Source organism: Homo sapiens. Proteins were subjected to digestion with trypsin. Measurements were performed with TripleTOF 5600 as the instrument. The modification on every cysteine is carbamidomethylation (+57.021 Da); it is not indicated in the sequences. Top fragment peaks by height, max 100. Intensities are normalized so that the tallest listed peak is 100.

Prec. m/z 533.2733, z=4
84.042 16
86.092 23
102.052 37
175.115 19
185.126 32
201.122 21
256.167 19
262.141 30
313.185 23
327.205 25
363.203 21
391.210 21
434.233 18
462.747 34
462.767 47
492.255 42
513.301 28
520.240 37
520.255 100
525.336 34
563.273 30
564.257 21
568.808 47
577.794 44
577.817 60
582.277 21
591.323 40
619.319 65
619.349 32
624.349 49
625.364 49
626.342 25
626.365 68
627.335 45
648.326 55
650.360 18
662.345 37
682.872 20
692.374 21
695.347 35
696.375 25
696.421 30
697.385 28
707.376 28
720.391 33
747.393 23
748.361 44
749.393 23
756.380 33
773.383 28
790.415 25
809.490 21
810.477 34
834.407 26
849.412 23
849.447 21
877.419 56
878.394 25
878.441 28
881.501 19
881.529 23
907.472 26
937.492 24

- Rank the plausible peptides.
  1. RSFEVEEVETPNSTPPRR: 0.99

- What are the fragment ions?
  [(391.21, "b3"), (462.75, "y8²⁺"), (492.26, "a4"), (520.26, "b4"), (525.34, "y4"), (577.79, "y10²⁺"), (591.32, "a5"), (619.32, "b5"), (626.37, "y5"), (627.34, "y11²⁺"), (696.38, "y6-NH3"), (748.36, "b6"), (756.38, "y13²⁺"), (849.41, "a7"), (877.42, "b7"), (907.47, "y8-NH3")]

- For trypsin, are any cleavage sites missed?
  2, namely after R1 and R17.